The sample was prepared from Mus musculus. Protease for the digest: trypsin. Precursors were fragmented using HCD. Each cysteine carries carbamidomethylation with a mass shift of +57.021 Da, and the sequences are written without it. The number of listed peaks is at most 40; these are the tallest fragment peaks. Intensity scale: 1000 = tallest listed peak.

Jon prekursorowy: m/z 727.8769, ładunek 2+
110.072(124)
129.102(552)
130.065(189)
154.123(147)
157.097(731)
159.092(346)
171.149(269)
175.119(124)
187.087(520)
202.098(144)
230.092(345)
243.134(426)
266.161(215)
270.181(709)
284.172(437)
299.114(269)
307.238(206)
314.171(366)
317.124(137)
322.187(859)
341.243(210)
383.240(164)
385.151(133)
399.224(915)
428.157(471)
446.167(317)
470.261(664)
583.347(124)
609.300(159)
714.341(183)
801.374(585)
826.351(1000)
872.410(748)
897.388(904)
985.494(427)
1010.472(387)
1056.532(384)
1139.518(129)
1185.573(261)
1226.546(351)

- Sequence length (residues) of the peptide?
  Its length is 13 residues.

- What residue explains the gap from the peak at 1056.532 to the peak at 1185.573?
  The distance between the peaks is 129.041, which fits the residue mass of glutamate (E), 129.043.

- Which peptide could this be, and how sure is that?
  [Carbamyl]-ILEALASSEDVHK
How sure: 0.90

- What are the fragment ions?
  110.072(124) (imm(H))
129.102(552) (a(1))
130.065(189) (unassigned)
154.123(147) (unassigned)
157.097(731) (b(1))
159.092(346) (unassigned)
171.149(269) (unassigned)
175.119(124) (unassigned)
187.087(520) (unassigned)
202.098(144) (unassigned)
230.092(345) (unassigned)
243.134(426) (int(LE))
266.161(215) (y(2)-H2O)
270.181(709) (b(2))
284.172(437) (y(2))
299.114(269) (unassigned)
307.238(206) (unassigned)
314.171(366) (int(LEA))
317.124(137) (unassigned)
322.187(859) (unassigned)
341.243(210) (unassigned)
383.240(164) (y(3))
385.151(133) (unassigned)
399.224(915) (b(3))
428.157(471) (unassigned)
446.167(317) (unassigned)
470.261(664) (b(4))
583.347(124) (b(5))
609.300(159) (y(5)-H2O)
714.341(183) (y(6))
801.374(585) (y(7))
826.351(1000) (unassigned)
872.410(748) (y(8))
897.388(904) (unassigned)
985.494(427) (y(9))
1010.472(387) (unassigned)
1056.532(384) (y(10))
1139.518(129) (unassigned)
1185.573(261) (y(11))
1226.546(351) (unassigned)

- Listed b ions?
  b1, b2, b3, b4 and b5.

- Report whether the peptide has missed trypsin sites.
  Missed sites: 0.

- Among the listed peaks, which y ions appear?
  y2, y3, y6, y7, y8, y9, y10 and y11.